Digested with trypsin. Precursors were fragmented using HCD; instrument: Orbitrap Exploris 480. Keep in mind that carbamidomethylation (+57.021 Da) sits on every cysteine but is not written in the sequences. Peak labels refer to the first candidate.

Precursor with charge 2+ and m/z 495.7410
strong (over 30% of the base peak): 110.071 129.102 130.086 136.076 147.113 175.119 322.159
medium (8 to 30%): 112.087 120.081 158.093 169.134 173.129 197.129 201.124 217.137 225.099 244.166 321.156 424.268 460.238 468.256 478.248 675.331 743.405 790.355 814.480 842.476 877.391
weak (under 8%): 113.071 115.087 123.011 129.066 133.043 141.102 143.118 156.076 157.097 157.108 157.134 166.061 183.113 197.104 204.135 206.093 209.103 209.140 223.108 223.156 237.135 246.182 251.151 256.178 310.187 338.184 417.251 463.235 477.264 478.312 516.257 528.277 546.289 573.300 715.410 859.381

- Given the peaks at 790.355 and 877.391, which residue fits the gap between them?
  Taking the difference yields 87.036, in agreement with serine (S), residue mass 87.032.

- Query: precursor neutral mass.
  Result 989.467 Da; calc: (m/z − 1.00728) × 2.

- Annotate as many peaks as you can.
  y1 at 175.119, y4 at 546.289, y5 at 675.331, y6 at 790.355, y7 at 877.391, b2 at 201.124, y1-H2O at 157.108, y1-NH3 at 158.093, y4-H2O at 528.277, y7-H2O at 859.381, b2-H2O at 183.113, a2 at 173.129, imm(R-NH3) at 112.087

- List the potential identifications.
  1. LSDEEIER - 98%

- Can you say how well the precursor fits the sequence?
  Since the calculated m/z is 495.7406, the error works out to +0.9 ppm.